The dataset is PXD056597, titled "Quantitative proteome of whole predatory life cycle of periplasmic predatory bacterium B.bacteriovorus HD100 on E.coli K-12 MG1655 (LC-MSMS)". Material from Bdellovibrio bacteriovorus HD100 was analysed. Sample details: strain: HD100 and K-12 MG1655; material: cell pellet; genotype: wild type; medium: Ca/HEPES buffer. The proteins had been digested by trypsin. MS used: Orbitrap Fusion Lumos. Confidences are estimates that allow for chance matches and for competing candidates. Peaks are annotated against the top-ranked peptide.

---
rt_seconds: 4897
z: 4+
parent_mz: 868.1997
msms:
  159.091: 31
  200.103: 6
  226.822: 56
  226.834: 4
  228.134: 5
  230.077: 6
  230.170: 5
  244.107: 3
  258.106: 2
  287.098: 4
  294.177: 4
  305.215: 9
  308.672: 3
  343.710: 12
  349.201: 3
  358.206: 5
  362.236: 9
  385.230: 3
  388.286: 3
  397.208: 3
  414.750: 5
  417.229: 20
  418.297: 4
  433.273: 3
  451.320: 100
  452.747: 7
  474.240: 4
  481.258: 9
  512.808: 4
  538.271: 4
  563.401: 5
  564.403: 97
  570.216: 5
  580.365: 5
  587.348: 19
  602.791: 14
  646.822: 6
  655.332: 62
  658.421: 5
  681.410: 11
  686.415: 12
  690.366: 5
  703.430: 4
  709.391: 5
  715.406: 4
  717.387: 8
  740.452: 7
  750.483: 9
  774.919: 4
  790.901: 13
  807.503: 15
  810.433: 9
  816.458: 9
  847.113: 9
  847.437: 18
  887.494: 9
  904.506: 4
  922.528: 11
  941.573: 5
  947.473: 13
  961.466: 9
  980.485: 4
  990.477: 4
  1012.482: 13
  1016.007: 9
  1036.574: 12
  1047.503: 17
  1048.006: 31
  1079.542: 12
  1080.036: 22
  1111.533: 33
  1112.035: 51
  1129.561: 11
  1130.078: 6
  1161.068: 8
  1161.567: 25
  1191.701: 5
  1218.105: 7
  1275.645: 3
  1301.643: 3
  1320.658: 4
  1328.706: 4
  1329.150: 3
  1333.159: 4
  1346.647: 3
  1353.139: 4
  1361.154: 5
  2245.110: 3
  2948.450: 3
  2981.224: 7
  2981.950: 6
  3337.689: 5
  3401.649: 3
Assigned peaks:
159.09  imm. W
287.10  internal NDG
305.22  tag ion
362.24  b1
451.32  y1
564.40  y2
587.35  b3
658.42  a4
686.42  b4
715.41  y10-H2O^2+
750.48  y3
790.90  b11^2+
807.50  y4
922.53  y5
961.47  b14^2+
1036.57  y6
1047.50  b16^2+
1048.01  b16^2+ M+1
1111.53  b17^2+
1112.04  b17^2+ M+1
1161.07  b18^2+
Peptide: [+304.2071]-GPQVM[+15.9949]AGYWNRPDETAQVLNDGWLK[+304.2071] (prob. 0.99)
Calculated monoisotopic mass: 3468.7746 Da
Precursor error: -1.4 ppm
Matched intensity: 46%
Backbone bonds with an ion: 14 of 24
Source protein: Long-chain-fatty-acid--CoA ligase (fadD, Q6MM42)
Species: Bdellovibrio bacteriovorus